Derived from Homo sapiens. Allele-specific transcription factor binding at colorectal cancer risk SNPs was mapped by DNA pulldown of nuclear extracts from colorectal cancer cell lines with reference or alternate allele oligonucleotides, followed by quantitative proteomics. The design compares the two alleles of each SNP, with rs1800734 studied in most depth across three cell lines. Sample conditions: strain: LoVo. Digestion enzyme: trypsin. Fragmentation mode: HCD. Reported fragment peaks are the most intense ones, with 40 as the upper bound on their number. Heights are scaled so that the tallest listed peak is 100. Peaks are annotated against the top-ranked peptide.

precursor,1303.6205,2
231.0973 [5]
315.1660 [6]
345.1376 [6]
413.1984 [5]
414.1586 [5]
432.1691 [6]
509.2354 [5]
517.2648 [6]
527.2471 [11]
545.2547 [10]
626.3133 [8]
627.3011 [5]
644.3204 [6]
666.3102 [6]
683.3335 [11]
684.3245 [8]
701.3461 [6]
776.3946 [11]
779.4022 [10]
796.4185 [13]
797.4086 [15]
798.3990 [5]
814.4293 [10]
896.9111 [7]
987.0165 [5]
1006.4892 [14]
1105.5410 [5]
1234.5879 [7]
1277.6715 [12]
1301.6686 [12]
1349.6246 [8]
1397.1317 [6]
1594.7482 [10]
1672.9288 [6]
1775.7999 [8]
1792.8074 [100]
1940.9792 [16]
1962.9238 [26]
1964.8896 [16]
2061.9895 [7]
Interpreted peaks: 776.3946 y6; 1006.4892 y8; 1105.5410 y9; 1234.5879 y10; 1349.6246 y11; 1792.8074 y15; 896.9111 y15(2+); 1962.9238 y17; 2061.9895 y18; 231.0973 b2; 345.1376 b3; 432.1691 b4; 545.2547 b5; 644.3204 b6; 701.3461 b7; 814.4293 b8; 666.3102 y11-H2O(2+); 1775.7999 y15-NH3; 414.1586 b4-H2O; 527.2471 b5-H2O; 626.3133 b6-H2O; 627.3011 b6-NH3; 683.3335 b7-H2O; 684.3245 b7-NH3; 796.4185 b8-H2O; 797.4086 b8-NH3; 517.2648 a5; 315.1660 int NSL
Proposed sequence: TENSLVGLPSC(cam)VDEVTEC(cam)NLELK (99%)
Elemental formula: C108H180N28O42S2
Mass error: +0.5 ppm
Share of listed intensity explained: 76%
Bond coverage: 12 of 22
Protein: PHD finger protein 3 (PHF3, Q92576)
Residues: 356-378
Protein's organism: Homo sapiens
Residues whose order the peaks leave open: T1-E2, P9-V12, T16-E17, C18-K23